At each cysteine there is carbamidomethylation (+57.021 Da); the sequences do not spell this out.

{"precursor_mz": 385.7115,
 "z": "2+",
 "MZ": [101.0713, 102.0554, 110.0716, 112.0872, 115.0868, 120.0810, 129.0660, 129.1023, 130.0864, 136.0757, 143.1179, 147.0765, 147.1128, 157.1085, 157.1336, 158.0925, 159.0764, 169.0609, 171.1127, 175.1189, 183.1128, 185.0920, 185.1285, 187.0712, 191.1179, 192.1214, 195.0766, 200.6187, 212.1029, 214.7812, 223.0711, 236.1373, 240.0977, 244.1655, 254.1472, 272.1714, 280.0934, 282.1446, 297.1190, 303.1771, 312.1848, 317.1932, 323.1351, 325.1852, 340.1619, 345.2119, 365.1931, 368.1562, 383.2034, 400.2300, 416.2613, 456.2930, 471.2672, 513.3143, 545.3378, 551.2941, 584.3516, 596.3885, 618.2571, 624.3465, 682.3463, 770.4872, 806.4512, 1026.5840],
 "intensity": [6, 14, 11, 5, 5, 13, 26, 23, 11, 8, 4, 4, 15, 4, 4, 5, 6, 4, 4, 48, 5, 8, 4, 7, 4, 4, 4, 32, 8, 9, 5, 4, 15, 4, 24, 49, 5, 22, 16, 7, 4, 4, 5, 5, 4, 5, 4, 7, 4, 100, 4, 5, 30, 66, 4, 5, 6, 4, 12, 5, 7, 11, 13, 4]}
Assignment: EGLAPQR
Confidence in the match: 85%
Other candidates: anything else - 15%
Formula: C32H55N11O11
Calculated monoisotopic mass: 769.4083 Da
Precursor error: +0.3 ppm
Intensity explained: 36%
Bonds covered: 5 of 6
Residues the ladder does not order: E1-G2
Interpreted peaks:
- 101.0713: immonium Q
- 102.0554: a1
- 112.0872: immonium R-NH3
- 157.1085: y1-H2O
- 158.0925: y1-NH3
- 159.0764: a2
- 169.0609: b2-H2O
- 175.1189: y1
- 187.0712: b2
- 236.1373: y4(2+)
- 282.1446: b3-H2O
- 303.1771: y2
- 383.2034: y3-NH3
- 400.2300: y3
- 471.2672: y4
- 584.3516: y5
- 624.3465: y6-NH3

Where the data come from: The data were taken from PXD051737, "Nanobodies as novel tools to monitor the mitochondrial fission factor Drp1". Sample organism: Homo sapiens. The sample: strain: U2OS; material: cell lysate pull-down (bound fraction); extract: nanotrap immunoprecipitation. For digestion, trypsin was used. Instrument for these spectra: Q Exactive HF. These are deconvoluted peaks, so an ion of higher charge, the precursor included, can appear at its 1+ m/z.